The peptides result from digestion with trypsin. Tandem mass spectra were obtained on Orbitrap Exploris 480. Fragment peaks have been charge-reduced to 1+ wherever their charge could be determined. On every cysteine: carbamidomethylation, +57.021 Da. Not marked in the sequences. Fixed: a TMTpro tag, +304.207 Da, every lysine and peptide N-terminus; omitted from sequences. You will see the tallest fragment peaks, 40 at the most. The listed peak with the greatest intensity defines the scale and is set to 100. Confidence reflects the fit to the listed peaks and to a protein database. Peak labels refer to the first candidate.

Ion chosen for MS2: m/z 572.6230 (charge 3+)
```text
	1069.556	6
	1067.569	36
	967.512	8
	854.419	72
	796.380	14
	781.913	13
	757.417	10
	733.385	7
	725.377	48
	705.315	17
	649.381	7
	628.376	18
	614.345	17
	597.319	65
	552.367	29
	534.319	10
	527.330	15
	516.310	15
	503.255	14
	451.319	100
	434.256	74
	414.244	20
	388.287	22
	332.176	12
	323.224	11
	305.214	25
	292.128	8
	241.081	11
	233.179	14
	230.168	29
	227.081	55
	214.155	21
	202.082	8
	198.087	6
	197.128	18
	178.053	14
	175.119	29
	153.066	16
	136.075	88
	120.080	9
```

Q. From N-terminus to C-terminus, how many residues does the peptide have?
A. Number of residues: 13.

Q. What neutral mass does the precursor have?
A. From (m/z − 1.00728) × 3 we get 1714.847 Da.

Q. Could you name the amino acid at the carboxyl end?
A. R (arginine).

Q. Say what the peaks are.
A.
175.119,y1 +R
414.244,y4 +APA
527.330,y5 +L
628.376,y6 +T
757.417,y7 +E
534.319,b3 +GAT
796.380,b5 +M(ox)D
516.310,b3-H2O
136.075,imm. Y
305.214,tag ion

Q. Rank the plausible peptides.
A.
1. GATM(ox)DYETLAPAR | near certain

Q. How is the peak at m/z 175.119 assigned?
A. What appears at m/z 175.119 is y1, namely the last residue (R), charge 1+.

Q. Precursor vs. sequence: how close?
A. Referenced to the computed m/z of 572.6246, the error is -2.9 ppm.

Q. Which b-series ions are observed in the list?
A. b3 and b5.